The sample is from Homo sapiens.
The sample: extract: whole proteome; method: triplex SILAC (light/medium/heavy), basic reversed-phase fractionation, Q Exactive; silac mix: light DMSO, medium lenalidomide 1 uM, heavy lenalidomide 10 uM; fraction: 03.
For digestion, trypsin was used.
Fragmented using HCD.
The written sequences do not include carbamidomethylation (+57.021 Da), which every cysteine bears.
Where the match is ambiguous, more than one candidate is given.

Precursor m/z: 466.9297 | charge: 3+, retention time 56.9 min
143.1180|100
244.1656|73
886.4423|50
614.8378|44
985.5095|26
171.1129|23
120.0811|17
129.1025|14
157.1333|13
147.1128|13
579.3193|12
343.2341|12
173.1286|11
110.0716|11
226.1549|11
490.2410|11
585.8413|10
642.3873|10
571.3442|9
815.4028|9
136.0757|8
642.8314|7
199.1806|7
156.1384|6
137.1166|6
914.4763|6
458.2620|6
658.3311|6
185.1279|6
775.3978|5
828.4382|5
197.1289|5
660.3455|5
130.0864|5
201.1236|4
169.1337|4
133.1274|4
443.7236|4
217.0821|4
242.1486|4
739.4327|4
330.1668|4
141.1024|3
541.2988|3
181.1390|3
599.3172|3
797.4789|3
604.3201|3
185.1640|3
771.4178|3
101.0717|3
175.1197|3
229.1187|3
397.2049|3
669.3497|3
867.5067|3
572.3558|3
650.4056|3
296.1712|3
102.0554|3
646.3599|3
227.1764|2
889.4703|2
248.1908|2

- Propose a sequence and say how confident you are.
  {"GLAFRDPALDVPK": 0.99}

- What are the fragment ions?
    143.1180 a2
  244.1656 y2
  614.8378 y11 2+
  171.1129 b2
  120.0811 imm(F)
  129.1025 y1-H2O
  157.1333 int LA-CO
  147.1128 y1
  579.3193 y10 2+
  343.2341 y3
  226.1549 y2-H2O
  490.2410 int AFRD
  642.3873 y6
  571.3442 y5
  458.2620 y4
  185.1279 int LA
  828.4382 b8
  197.1289 int VP
  660.3455 b6
  130.0864 y1-NH3
  201.1236 int LD-CO
  169.1337 int VP-CO
  242.1486 b3
  739.4327 y7
  229.1187 int LD
  397.2049 int DPAL

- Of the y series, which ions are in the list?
  y1, y2, y3, y4, y5, y6, y7, y10 and y11.